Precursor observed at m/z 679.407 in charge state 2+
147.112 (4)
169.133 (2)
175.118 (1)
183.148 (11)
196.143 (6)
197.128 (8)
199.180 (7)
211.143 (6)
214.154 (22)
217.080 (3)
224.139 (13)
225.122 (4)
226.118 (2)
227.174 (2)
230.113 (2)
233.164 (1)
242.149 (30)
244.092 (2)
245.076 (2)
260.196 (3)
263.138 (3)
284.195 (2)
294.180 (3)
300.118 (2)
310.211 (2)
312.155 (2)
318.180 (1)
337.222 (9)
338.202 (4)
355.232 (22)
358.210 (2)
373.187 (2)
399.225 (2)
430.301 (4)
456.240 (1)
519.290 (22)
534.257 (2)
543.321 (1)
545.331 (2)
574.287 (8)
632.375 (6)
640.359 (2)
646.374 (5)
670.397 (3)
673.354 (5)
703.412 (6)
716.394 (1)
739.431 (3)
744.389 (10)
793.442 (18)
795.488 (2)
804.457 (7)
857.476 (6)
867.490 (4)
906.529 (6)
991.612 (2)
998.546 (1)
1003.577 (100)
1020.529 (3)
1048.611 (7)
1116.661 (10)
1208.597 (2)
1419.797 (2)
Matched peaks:
1003.577,y9
242.149,b2
214.154,a2
355.232,b3
793.442,y7
224.139,b2-18
183.148,int IP-28
1116.661,y10
337.222,b3-18
574.287,int PIFTD
199.180,int LI-28
906.529,y8
211.143,int IP
673.354,int PIFTDV
646.374,y6
430.301,y4
225.122,b2-17
338.202,b3-17
147.112,y1
670.397,p-18(2+)
217.080,int TD
260.196,y2
358.210,int PIF
227.174,int LI
284.195,int VAL
545.331,y5
399.225,int DVAL
ID: QLIPIFTDVALK
Confidence in the match: high
Chemical formula: C65H108N14O17
Theoretical neutral mass: 1356.8017 Da
Matched intensity: 70%
Protein's organism: Homo sapiens
Observed mass: 1356.799 Da

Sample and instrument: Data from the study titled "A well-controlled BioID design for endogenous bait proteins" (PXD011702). Species: Homo sapiens. The peptides result from digestion with trypsin. Source instrument: Q Exactive. Fragment m/z values are singly charged equivalents where a charge could be assigned, and as recorded otherwise.